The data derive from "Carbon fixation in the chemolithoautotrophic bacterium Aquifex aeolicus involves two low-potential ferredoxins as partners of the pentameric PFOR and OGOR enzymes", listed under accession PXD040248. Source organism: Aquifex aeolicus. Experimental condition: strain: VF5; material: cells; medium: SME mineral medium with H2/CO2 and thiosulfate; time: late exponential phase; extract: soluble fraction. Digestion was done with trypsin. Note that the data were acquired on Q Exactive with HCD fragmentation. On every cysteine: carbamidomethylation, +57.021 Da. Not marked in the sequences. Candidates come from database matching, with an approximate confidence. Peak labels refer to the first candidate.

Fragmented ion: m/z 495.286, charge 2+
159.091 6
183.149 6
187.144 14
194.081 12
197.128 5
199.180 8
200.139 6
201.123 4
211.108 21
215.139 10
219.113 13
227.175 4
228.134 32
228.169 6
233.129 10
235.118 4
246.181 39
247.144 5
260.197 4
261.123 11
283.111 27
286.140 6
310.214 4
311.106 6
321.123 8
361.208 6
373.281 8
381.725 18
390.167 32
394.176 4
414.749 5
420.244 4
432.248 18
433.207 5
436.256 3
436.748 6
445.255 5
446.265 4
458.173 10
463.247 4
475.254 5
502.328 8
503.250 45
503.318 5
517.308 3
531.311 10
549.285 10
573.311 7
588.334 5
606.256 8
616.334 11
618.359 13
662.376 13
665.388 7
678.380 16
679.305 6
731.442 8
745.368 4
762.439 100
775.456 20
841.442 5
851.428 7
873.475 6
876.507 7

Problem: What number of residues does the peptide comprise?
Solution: Residues: 8.

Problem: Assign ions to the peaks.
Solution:
  200.139 a2
  211.108 b2-NH3
  228.134 b2
  260.197 y2
  373.281 y3
  381.725 y6(2+)
  390.167 internal-PYE
  436.748 y7-H2O(2+)
  502.328 y4
  503.250 internal-PYEL
  616.334 internal-PYELI
  665.388 y5
  762.439 y6
  873.475 y7-NH3

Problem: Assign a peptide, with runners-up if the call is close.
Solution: {"VQPYELIK": "99%"}
Probable second peptide in the scan: M[+15.9949]YFVADVK [z=2] - y2 246.181, b2 311.106, y3 361.208, y4 432.248, b3 458.173, y5 531.311, y6 678.380, y7 841.442